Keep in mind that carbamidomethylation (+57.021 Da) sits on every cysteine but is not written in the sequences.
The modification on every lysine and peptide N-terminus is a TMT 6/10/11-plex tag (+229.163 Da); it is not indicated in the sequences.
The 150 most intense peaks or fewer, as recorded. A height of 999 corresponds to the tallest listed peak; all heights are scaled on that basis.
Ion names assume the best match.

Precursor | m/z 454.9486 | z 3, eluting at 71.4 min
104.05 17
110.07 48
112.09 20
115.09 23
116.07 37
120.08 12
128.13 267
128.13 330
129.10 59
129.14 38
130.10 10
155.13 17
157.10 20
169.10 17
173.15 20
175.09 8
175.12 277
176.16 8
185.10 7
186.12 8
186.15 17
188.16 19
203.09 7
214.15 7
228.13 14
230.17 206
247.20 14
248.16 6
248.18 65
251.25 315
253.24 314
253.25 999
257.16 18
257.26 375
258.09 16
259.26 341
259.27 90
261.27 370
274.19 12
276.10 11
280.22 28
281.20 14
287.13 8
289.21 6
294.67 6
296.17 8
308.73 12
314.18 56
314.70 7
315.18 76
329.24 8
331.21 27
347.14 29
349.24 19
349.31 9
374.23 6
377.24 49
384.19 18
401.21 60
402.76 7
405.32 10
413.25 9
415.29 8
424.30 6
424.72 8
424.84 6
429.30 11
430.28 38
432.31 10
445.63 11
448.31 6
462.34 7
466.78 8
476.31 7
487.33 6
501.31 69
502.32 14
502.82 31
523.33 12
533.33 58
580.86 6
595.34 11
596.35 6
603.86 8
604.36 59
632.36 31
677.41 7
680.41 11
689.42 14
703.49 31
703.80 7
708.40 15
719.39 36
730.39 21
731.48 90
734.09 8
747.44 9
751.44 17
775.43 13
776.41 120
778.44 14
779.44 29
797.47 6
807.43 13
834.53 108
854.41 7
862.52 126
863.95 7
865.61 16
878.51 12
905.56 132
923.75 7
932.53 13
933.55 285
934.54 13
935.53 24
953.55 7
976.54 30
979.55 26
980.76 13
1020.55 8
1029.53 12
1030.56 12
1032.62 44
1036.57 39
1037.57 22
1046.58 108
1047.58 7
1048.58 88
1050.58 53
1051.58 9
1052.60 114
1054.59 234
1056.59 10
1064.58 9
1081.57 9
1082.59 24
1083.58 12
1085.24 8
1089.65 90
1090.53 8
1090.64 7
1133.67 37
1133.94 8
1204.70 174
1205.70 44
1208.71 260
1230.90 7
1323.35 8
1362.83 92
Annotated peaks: imm. M = 104.05 | imm. R-NH3 = 112.09 | tag reporter = 128.13 | tag reporter = 128.13 | tag reporter = 129.14 | y1 = 175.12 | tag ion = 230.17 | y2-NH3 = 257.16 | y2 = 274.19 | y3-NH3 = 314.18 | y3 = 331.21 | y4-NH3 = 413.25 | y4 = 430.28 | y5 = 501.31 | y5 M+1 = 502.32 | y6 = 632.36 | a3 = 703.49 | y7 = 719.39 | b3 = 731.48 | y8 = 776.41 | a4 = 834.53 | b4 = 862.52 | a5 = 905.56 | b5 = 933.55 | b6 = 1032.62 | b7 = 1089.65 | p = 1362.83
Assignment: KGSMAVGVR [0.90]
PTMs: only the fixed ones | Monoisotopic mass: 1361.8219 Da | Matched intensity: 31% | Bond coverage: 8 of 8 | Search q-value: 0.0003 | Precursor neutral mass: 1361.824 Da | Order not fixed by the main ion series: none

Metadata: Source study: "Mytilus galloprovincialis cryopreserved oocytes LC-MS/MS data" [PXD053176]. The sample comes from Mytilus galloprovincialis. Sample conditions: material: oocytes; multiplexed conditions: seawater control, DMSO 1.5 M, ethylene glycol 1.5 M, each cryoprotectant with flash freezing or monitored slow freezing; fraction: 8. Digestion enzyme: trypsin. Instrument = LTQ Orbitrap Elite.